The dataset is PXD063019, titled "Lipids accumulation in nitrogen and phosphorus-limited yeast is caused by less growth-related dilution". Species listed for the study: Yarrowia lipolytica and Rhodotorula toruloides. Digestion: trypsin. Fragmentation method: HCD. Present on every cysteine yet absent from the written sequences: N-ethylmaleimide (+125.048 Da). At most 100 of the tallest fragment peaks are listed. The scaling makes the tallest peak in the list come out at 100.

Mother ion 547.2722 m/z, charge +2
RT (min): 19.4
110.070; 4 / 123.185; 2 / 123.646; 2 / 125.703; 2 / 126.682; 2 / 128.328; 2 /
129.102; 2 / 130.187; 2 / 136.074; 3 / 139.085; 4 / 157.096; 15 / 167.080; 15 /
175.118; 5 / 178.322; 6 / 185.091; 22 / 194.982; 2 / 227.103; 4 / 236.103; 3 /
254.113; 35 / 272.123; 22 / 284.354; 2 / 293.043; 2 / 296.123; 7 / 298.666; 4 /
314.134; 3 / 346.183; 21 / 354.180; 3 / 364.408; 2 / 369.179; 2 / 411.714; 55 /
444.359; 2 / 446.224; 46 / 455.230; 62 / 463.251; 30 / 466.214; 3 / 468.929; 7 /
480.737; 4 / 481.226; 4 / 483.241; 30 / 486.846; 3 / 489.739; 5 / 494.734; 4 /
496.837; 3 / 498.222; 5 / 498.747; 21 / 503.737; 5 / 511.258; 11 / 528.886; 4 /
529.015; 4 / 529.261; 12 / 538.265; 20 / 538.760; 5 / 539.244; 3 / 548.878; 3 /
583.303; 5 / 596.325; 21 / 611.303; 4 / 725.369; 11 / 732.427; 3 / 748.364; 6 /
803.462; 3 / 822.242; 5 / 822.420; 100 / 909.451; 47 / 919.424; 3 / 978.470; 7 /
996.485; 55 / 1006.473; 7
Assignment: PSSPEIHGNR
Probability correct: 0.99
Close rivals: none close
Modifications: none
Formula: C45H72N16O16
Precursor mass error: -1.3 ppm
Matched intensity: 81%
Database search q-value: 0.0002
Measured neutral mass: 1092.530 Da
Specificity: one end was not made by the enzyme
Order taken from the database: G8-N9
Marked peaks:
ion	m/z
y1	175.118
y3	346.183
y4	483.241
y5	596.325
y5 2+	298.666
y6	725.369
y7	822.420
y7 2+	411.714
y8	909.451
y8 2+	455.230
y9	996.485
y9 2+	498.747
b2	185.091
b3	272.123
b4	369.179
b5	498.222
b6	611.303
b7	748.364
b9	919.424
y4-NH3	466.214
y6-H2O 2+	354.180
y8-H2O 2+	446.224
y9-H2O	978.470
y9-H2O 2+	489.739
b2-H2O	167.080
b3-H2O	254.113
a2	157.096
parent-H2O 2+	538.265
parent-NH3 2+	538.760
int(PE)	227.103
int(SPE-H2O)	296.123
int(SPE)	314.134
imm H	110.070